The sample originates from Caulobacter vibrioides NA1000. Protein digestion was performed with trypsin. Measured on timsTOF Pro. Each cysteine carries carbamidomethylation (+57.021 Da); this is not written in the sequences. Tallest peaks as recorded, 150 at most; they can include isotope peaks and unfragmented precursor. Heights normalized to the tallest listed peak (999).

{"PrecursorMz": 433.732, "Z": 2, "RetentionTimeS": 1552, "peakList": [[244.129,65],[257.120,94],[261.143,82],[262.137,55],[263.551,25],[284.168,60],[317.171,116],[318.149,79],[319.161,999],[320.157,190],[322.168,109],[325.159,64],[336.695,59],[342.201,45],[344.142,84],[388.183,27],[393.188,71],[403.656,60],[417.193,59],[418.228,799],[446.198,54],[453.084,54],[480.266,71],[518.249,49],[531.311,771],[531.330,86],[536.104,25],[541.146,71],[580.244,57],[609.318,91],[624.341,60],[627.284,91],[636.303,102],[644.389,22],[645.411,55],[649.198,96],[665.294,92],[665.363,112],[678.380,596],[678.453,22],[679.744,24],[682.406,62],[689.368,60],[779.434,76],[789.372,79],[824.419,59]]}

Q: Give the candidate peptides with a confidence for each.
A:
1. STFLVGDK - high

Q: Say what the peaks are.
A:
319.161 y3
418.228 y4
531.311 y5
678.380 y6
318.149 b3-18
779.434 y7
244.129 y2-18
262.137 y2

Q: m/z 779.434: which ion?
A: The peak at m/z 779.434 belongs to y7, i.e. the last 7 residues (TFLVGDK), charge 1+.

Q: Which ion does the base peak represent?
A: The peak at m/z 319.161 belongs to y3, i.e. the last 3 residues (GDK), charge 1+.

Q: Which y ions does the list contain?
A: y2, y3, y4, y5, y6 and y7.